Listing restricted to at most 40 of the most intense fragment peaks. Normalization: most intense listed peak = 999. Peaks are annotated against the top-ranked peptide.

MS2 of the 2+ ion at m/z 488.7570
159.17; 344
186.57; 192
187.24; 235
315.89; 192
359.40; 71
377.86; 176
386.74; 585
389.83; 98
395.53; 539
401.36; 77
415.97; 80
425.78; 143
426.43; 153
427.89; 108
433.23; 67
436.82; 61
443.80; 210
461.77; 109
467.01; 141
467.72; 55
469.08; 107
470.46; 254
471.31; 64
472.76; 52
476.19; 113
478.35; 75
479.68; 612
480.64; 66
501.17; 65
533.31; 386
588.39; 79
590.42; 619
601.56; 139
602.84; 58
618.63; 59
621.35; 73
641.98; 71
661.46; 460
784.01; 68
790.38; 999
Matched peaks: {"y4": 476.19, "y5 +G": 533.31, "y6 +G": 590.42, "y7 +A": 661.46, "y8 +E": 790.38, "y8^2": 395.53, "b2 +SV": 187.24, "b6": 501.17, "b7 +S": 588.39, "a2": 159.17, "prec-H2O^2": 479.68}
Top candidate: SVEAGGSTIR
Estimated confidence: 0.99
Chemical formula: C39H69N13O16
Theoretical neutral mass: 975.4985 Da
Matched intensity: 55%
Taxon: Trichococcus patagoniensis
Order not shown by the fragments: S1-V2, T8-R10

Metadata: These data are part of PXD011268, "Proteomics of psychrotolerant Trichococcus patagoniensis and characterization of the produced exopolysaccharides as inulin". Taxon: Trichococcus patagoniensis. Recorded for this sample: strain: DSM 18806T; material: cells; treatment: growth at 30 °C; extract: French press lysate, in-gel tryptic digest; fraction: gel slice c. The peptides come from proteins digested with trypsin. Measured on LTQ Orbitrap (CID). Fragment tolerance: 0.5 m/z.